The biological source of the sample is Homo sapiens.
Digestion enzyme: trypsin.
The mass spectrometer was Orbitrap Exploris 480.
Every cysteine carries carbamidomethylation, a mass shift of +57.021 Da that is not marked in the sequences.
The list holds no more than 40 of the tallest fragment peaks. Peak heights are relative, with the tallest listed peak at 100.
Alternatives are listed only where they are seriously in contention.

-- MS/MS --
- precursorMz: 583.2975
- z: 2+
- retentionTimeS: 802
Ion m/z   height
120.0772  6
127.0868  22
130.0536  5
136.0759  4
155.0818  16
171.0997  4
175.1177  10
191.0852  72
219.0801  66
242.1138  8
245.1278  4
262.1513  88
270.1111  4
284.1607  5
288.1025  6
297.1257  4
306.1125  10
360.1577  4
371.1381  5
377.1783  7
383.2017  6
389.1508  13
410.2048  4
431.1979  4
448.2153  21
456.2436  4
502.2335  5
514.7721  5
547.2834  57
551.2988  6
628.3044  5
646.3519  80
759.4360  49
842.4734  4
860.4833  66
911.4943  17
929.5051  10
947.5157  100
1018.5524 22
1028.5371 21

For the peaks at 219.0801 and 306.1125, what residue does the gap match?
Here the gap is 87.0324, a match for serine (S) with its residue mass of 87.0320.

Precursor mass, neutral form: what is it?
Multiplying (m/z − 1.00728) by 2 gives a neutral mass of 1164.580 Da.

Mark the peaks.
- y1 +R, 175.1177
- y2 +S, 262.1513
- y3 +D, 377.1783
- y4 +A, 448.2153
- y5 +V, 547.2834
- y6 +V, 646.3519
- y7 +L, 759.4360
- y8 +T, 860.4833
- y9 +S, 947.5157
- y10 +A, 1018.5524
- b2 +M[+15.9949]A, 219.0801
- b3 +S, 306.1125
- y2-17, 245.1278
- y8-18, 842.4734
- y9-18, 929.5051
- b2-64, 155.0818
- b3-64, 242.1138
- b3-18, 288.1025
- b4-18, 389.1508
- b5-64, 456.2436
- b5-18, 502.2335
- a2, 191.0852
- p-64^2, 551.2988

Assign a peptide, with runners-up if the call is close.
M[+15.9949]ASTLVVADSR
Probability correct: 0.99